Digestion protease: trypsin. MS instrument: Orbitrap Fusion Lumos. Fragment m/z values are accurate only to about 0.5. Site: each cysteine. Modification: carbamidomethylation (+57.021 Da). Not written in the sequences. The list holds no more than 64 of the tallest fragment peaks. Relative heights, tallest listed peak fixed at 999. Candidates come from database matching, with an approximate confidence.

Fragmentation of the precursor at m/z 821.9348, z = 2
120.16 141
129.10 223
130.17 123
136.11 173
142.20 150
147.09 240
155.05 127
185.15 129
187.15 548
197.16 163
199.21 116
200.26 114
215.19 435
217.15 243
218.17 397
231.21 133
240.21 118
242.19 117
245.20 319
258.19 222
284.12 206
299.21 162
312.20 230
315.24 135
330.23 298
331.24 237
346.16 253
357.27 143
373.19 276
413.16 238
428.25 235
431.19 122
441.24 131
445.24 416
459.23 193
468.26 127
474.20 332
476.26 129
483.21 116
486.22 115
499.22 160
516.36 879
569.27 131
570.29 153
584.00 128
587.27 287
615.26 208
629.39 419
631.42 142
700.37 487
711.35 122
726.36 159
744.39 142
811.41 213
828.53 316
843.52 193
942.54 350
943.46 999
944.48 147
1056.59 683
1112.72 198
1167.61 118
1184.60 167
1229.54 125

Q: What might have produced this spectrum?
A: ITDEQLDQAIANIAK
Chance of being right: 99%

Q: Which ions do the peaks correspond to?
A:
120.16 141 ?
129.10 223 y1-H2O
130.17 123 ?
136.11 173 ?
142.20 150 ?
147.09 240 y1
155.05 127 ?
185.15 129 ?
187.15 548 a2
197.16 163 b2-H2O
199.21 116 ?
200.26 114 ?
215.19 435 b2
217.15 243 ?
218.17 397 y2
231.21 133 ?
240.21 118 ?
242.19 117 ?
245.20 319 ?
258.19 222 ?
284.12 206 ?
299.21 162 ?
312.20 230 b3-H2O
315.24 135 ?
330.23 298 b3
331.24 237 y3
346.16 253 ?
357.27 143 ?
373.19 276 ?
413.16 238 ?
428.25 235 y4-NH3
431.19 122 a4
441.24 131 b4-H2O
445.24 416 y4
459.23 193 b4
468.26 127 ?
474.20 332 ?
476.26 129 ?
483.21 116 ?
486.22 115 ?
499.22 160 ?
516.36 879 y5
569.27 131 b5-H2O
570.29 153 b5-NH3
584.00 128 ?
587.27 287 b5
615.26 208 ?
629.39 419 y6
631.42 142 ?
700.37 487 b6 or y7
711.35 122 ?
726.36 159 ?
744.39 142 ?
811.41 213 ?
828.53 316 y8
843.52 193 ?
942.54 350 ?
943.46 999 y9 or b8
944.48 147 ?
1056.59 683 y10
1112.72 198 ?
1167.61 118 y11-NH3
1184.60 167 y11
1229.54 125 ?

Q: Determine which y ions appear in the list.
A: y1, y2, y3, y4, y5, y6, y8, y10 and y11.

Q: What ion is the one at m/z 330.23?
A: m/z: 330.23 | Ion: b3 | Description: the first 3 residues (ITD), charge 1+

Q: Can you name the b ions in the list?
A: b2, b3, b4 and b5.

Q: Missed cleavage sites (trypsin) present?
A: No missed sites.